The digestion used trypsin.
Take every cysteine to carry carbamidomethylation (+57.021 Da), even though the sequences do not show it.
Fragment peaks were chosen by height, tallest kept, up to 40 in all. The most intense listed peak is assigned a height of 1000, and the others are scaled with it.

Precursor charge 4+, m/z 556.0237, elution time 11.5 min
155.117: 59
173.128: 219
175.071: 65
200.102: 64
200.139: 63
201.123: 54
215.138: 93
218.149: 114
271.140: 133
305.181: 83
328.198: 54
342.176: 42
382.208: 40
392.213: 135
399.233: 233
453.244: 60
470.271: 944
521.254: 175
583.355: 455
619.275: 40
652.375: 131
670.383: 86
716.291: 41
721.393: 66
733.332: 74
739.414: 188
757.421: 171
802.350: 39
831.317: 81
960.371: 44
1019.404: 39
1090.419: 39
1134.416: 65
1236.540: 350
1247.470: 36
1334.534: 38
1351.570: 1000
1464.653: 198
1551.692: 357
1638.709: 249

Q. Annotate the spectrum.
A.
175.071 internal SS
200.102 internal AQ
200.139 b2
201.123 y2-NH3
218.149 y2
271.140 internal AQA
305.181 y3
328.198 b3
342.176 internal AQAA
382.208 b4-NH3
392.213 y4
399.233 b4
453.244 b5-NH3
470.271 b5
521.254 y5
583.355 b6
652.375 b7-H2O
670.383 b7
739.414 b8-H2O
757.421 b8
1236.540 y11
1334.534 y12-NH3
1351.570 y12
1464.653 y13
1551.692 y14
1638.709 y15

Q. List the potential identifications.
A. KAQAALSSLDSNNREDESSAK
Chance of being right: 0.99